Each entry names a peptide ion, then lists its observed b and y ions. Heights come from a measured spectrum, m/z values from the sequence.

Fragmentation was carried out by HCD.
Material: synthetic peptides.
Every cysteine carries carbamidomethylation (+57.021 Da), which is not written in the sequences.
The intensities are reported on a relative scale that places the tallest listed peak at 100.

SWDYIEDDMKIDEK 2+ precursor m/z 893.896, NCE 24
147.113 11 y(1)+
274.119 45 b(2)+
276.155 67 y(2)+
389.146 92 b(3)+
391.182 32 y(3)+
504.266 24 y(4)+
552.209 65 b(4)+
632.361 8 y(5)+
665.293 17 b(5)+
699.826 32 y(11)++
757.340 55 y(12)++
763.402 23 y(6)+
794.336 6 b(6)+
850.380 6 y(13)++
878.429 33 y(7)+
993.456 54 y(8)+
1122.498 100 y(9)+
1235.582 52 y(10)+
1396.609 18 b(11)+
1398.646 18 y(11)+
1511.636 26 b(12)+
1513.673 22 y(12)+

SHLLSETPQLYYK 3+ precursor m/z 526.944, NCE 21
147.113 3 y(1)+
225.098 4 b(2)+
310.176 4 y(2)+
334.174 4 b(6)++
338.182 5 b(3)+
384.698 11 b(7)++
406.221 100 y(6)++
451.266 10 b(4)+
456.745 10 y(7)++
473.239 6 y(3)+
497.254 1 b(9)++
521.266 59 y(8)++
538.298 4 b(5)+
586.324 12 y(4)+
667.341 31 b(6)+
714.382 9 y(5)+
768.389 27 b(7)+
811.435 67 y(6)+
912.483 5 y(7)+
993.500 1 b(9)+

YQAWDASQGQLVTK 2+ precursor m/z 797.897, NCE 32
147.113 7 y(1)+
248.160 23 y(2)+
292.129 100 b(2)+
347.229 11 y(3)+
363.166 47 b(3)+
460.313 14 y(4)+
549.246 4 b(4)+
588.372 5 y(5)+
645.393 24 y(6)+
664.273 3 b(5)+
735.310 2 b(6)+
773.452 8 y(7)+
860.484 25 y(8)+
931.521 29 y(9)+
1046.548 45 y(10)+
1232.627 34 y(11)+
1303.664 46 y(12)+